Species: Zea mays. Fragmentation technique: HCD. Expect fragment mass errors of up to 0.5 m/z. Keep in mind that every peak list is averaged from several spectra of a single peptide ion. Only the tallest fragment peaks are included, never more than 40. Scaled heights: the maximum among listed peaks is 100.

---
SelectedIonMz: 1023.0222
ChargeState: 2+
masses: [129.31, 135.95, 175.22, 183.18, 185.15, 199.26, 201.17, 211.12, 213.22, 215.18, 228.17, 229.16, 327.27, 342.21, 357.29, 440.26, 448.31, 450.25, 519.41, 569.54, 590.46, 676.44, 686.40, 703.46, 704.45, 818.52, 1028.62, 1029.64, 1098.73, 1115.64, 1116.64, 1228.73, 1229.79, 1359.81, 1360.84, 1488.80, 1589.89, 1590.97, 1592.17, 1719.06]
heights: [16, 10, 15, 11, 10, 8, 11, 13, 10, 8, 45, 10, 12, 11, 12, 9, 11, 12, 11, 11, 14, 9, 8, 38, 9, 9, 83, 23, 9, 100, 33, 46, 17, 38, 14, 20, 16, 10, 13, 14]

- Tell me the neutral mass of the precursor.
  In daltons, 2044.030, from (m/z − 1.00728) × 2.

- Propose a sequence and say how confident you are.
  * VQVETEMLSPIDLAASWR (prob. 0.99)

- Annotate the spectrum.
  1115.64 -> y10 | 1028.62 -> y9 | 1228.73 -> y11 | 228.17 -> b2 | 703.46 -> y6 | 1359.81 -> y12 | 1116.64 -> y10 iso1 | 1029.64 -> y9 iso1 | 1488.80 -> y13 | 1229.79 -> y11 iso1 | 1589.89 -> y14 | 175.22 -> y1 | 1360.84 -> y12 iso1 | 590.46 -> y5 | 1719.06 -> y15 | 211.12 -> b2-17 | 327.27 -> b3 | 519.41 -> y4 | 448.31 -> y3 | 1590.97 -> y14 iso1 | 818.52 -> y7 | 704.45 -> y6 iso1 | 1098.73 -> y10-17 | 686.40 -> b6

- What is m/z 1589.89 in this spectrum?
  The identity of the m/z 1589.89 peak is y14: the last 14 residues (TEMLSPIDLAASWR), charge 1+.